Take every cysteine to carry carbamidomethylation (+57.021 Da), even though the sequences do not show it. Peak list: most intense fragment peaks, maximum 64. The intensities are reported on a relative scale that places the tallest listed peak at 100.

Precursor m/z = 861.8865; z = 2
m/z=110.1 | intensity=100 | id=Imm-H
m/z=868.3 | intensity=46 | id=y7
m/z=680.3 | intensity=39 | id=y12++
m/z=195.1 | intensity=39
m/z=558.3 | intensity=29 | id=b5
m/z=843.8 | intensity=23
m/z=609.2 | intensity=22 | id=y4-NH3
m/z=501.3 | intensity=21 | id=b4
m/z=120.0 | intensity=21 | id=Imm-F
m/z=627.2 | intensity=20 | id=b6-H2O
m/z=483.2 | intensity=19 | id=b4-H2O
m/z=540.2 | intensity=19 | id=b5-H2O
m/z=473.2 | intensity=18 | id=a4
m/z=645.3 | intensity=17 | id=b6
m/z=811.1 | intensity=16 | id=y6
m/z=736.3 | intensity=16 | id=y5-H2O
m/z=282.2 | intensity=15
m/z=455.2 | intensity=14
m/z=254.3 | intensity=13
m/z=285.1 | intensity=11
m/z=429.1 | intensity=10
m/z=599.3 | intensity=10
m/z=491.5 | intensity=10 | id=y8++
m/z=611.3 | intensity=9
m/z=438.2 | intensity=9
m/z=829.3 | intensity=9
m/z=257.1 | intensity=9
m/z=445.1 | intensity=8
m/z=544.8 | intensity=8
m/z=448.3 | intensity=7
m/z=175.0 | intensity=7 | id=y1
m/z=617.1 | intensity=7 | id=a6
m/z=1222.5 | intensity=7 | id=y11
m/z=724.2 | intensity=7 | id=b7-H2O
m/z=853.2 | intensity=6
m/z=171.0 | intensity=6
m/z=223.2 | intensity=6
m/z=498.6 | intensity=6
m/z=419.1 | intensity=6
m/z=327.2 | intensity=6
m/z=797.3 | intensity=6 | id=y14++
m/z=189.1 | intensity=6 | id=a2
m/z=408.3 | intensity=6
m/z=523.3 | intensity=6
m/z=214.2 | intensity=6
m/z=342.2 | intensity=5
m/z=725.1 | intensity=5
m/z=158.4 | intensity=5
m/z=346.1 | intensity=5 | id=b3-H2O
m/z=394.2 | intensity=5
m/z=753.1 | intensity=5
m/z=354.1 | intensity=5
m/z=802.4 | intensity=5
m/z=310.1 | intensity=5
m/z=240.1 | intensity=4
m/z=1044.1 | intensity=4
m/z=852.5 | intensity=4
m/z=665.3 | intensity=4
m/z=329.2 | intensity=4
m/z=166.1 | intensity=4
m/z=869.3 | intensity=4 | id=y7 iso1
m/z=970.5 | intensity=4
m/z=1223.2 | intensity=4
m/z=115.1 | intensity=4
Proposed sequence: ESFHGSPLGGQQCYR (prob. 99%)
Molecular formula: C73H107N23O24S | Monoisotopic mass: 1721.7580 Da | Precursor error: +0.3 ppm | Share of listed intensity explained: 59% | Backbone bonds with an ion: 9 of 14 | Precursor neutral mass: 1721.758 Da | Order not fixed by the main ion series: S2-F3, G10-Y14

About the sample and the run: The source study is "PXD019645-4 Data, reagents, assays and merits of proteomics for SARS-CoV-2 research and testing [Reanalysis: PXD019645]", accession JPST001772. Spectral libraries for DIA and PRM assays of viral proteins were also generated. The peptides result from digestion with trypsin. Recorded on Orbitrap Fusion Lumos. Fragments were measured at unit resolution, so match them within 0.5 m/z.